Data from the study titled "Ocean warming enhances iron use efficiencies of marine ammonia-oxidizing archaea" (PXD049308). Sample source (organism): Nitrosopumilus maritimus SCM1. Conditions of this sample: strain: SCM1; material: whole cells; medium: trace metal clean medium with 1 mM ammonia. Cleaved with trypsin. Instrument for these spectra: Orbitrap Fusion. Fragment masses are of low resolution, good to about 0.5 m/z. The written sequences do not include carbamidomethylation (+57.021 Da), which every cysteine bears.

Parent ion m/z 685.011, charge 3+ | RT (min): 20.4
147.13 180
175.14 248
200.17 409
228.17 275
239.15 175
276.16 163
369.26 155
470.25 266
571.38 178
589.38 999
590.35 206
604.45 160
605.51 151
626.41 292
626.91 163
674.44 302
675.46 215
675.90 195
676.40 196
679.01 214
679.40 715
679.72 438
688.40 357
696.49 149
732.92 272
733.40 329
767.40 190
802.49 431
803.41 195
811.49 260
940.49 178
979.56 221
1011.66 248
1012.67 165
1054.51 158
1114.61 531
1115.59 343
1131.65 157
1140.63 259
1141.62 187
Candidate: RPDLTIATMDHNVPTTDR - 99%
Mods: none; Matched intensity: 48%; Cleavages seen: 9 of 17; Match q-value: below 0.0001; Protein match: 3-isopropylmalate dehydratase (Nmar_0422, A9A5B9); Protein positions: 53-70; Observed mass: 2052.011 Da; Residues the ladder does not order: R1-D3, L4-I6, T8-M9, P14-D17
Annotated peaks:
147.13 180 n/a
175.14 248 y1
200.17 409 n/a
228.17 275 n/a
239.15 175 n/a
276.16 163 n/a
369.26 155 b3
470.25 266 y8++
571.38 178 y5-H2O
589.38 999 y5
590.35 206 y5 isotope
604.45 160 n/a
605.51 151 n/a
626.41 292 b11++
626.91 163 n/a
674.44 302 b12-H2O++
675.46 215 n/a
675.90 195 n/a
676.40 196 n/a
679.01 214 n/a
679.40 715 n/a
679.72 438 n/a
688.40 357 y6
696.49 149 b6
732.92 272 b13++
733.40 329 n/a
767.40 190 b7
802.49 431 y7
803.41 195 y7 isotope
811.49 260 n/a
940.49 178 n/a
979.56 221 n/a
1011.66 248 n/a
1012.67 165 n/a
1054.51 158 y9
1114.61 531 b10
1115.59 343 b10 isotope
1131.65 157 n/a
1140.63 259 n/a
1141.62 187 n/a